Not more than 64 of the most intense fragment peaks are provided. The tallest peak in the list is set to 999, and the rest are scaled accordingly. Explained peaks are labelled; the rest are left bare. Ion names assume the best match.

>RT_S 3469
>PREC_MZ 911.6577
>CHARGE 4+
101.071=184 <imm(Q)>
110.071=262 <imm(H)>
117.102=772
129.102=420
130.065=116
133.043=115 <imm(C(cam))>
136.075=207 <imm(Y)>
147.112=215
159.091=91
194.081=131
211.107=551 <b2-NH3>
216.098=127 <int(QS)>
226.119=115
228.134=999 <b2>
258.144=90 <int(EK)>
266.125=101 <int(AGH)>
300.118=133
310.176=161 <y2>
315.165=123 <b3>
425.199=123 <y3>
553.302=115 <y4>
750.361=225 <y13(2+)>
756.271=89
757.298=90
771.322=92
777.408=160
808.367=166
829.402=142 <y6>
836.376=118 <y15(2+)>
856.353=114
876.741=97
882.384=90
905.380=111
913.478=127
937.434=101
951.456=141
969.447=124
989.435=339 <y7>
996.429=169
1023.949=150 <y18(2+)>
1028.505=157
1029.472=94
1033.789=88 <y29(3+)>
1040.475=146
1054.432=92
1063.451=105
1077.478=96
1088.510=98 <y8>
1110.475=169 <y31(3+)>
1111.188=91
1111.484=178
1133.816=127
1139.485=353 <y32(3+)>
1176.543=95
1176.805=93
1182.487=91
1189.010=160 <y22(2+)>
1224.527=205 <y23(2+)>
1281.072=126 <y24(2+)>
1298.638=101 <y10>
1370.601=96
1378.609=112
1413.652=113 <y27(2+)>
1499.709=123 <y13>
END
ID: VQSTELC(+57.02)AGHLAGGTDSC(+57.02)QGDSGGPLVC(+57.02)FEKDKY (prob. 0.99)
Mods: carbamidomethylation on C7, carbamidomethylation on C18 and carbamidomethylation on C28 | Elemental formula: C151H235N43O56S3 | Calculated mass: 3642.6025 Da | Precursor mass error: -0.2 ppm | Share of listed intensity explained: 52% | Bonds covered: 17 of 33 | Source protein: Plasminogen (PLG, P00747) | Residues: 739-772 | Species: Homo sapiens | Neutral mass: 3642.602 Da | Order not shown by the fragments: V1-Q2, T4-E5, L6-C7, A8-H10, G13-D16, S17-Q19, G20-D21, S22-G24, P25-L26, F29-E30, K33-Y34

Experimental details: The sample is from Homo sapiens. Conditions of this sample: material: ejaculated spermatozoa. Ion dissociation was performed by HCD.